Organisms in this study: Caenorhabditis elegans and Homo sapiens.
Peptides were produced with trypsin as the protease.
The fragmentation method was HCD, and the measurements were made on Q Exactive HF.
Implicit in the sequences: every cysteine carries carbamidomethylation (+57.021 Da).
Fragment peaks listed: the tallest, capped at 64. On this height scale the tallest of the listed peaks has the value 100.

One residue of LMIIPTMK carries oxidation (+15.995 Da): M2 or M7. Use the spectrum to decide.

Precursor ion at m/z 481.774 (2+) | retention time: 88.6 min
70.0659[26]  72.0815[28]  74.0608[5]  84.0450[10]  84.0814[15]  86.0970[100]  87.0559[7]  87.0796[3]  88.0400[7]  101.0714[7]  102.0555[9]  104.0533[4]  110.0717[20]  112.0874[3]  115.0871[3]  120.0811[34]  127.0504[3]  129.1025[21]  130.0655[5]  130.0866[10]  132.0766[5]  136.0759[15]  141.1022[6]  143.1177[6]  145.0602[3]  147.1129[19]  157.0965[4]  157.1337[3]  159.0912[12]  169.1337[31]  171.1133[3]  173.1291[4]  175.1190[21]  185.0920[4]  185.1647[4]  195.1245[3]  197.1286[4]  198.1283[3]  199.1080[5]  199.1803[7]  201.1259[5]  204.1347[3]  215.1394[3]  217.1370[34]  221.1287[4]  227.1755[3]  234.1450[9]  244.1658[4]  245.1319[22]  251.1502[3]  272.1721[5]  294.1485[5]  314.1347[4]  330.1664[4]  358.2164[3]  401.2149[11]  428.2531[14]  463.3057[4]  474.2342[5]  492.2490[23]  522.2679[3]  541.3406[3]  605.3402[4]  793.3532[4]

Fits M7, not M2: b2 at 245.1319, y2 at 294.1485 and y4 at 492.2490. Result: site M7, LMIIPTM[Oxidation]K.

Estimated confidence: almost certain
Interpreted peaks: 70.0659 [imm. P], 74.0608 [imm. T], 84.0814 [imm. K-NH3], 86.0970 [imm. L/I], 104.0533 [imm. M], 129.1025 [y1-H2O], 130.0866 [y1-NH3], 147.1129 [y1], 217.1370 [a2], 245.1319 [b2], 294.1485 [y2], 358.2164 [b3], 428.2531 [y4-CH4SO], 474.2342 [y4-H2O], 492.2490 [y4]